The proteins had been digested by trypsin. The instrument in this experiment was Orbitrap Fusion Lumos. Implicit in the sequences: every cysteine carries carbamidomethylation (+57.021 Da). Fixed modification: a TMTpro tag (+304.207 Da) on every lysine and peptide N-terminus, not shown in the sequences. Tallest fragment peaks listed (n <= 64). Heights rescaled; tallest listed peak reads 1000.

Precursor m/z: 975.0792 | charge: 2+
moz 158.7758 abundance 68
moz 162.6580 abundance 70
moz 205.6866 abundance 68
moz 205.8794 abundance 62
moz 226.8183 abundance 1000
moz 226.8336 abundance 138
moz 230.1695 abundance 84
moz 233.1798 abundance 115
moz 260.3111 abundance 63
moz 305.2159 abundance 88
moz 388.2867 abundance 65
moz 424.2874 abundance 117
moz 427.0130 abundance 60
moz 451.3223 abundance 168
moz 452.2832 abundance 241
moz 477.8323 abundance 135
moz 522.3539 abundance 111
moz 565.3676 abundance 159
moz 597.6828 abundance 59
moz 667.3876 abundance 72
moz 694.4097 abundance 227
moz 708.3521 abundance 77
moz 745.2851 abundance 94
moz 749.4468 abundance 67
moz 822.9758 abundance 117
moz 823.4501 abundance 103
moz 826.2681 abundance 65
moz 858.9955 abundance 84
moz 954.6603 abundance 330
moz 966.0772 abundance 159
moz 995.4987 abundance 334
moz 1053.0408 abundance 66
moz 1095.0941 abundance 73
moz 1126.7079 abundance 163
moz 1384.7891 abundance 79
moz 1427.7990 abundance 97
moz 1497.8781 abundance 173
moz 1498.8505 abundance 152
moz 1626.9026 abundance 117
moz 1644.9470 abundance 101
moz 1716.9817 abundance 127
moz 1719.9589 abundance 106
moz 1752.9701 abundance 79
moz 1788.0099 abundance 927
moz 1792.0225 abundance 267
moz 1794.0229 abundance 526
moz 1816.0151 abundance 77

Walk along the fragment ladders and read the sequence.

Precursor at m/z 975.0792 and 2+, hence neutral mass 1948.144 Da.

The y series is read from the C-terminus and starts from water plus a proton (19.018):
y1 451.3223: +432.3045 = K(+304.21)
y2 522.3539: +71.0316 = A
y3 954.6603: +432.3064 = K(+304.21)
y5 1126.7079: +172.0476 = a gap that could be D + G
y7 1384.7891: +258.0812 = maybe E + E
y8 1497.8781: +113.0890 = L/I
Delta (MH+ - last y): 451.27 = F with the terminal +304.21

b ions, from the N-terminus, starting at a proton (1.007):
b1 452.2832: +451.2759 = F with the terminal +304.21
b2 565.3676: +113.0844 = L/I
b3 694.4097: +129.0421 = E
b4 823.4501: +129.0404 = E
b6 995.4987: +172.0486 = a gap that could be D + G
b7 1427.7990: +432.3003 = K(+304.21)
b8 1498.8505: +71.0515 = A
Last b ion to whole peptide (MH+, less water): 432.29 = K(+304.21)

Result: FLEE[172.0486]KAK, incomplete where a mass is shown. L is written for L/I.

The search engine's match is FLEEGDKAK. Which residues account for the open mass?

172.0486: GD, 172.048 by calculation
Total: 1948.145 Da calculated, 1948.144 Da from the precursor.

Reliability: 0.99
Peak labels:
mz,ion
305.2159,intact tag
424.2874,a1
451.3223,y1
452.2832,b1
522.3539,y2
565.3676,b2
694.4097,b3
749.4468,y8++
823.4501,b4
954.6603,y3
966.0772,prec-H2O++
995.4987,b6
1126.7079,y5
1384.7891,y7
1427.7990,b7
1497.8781,y8
1498.8505,b8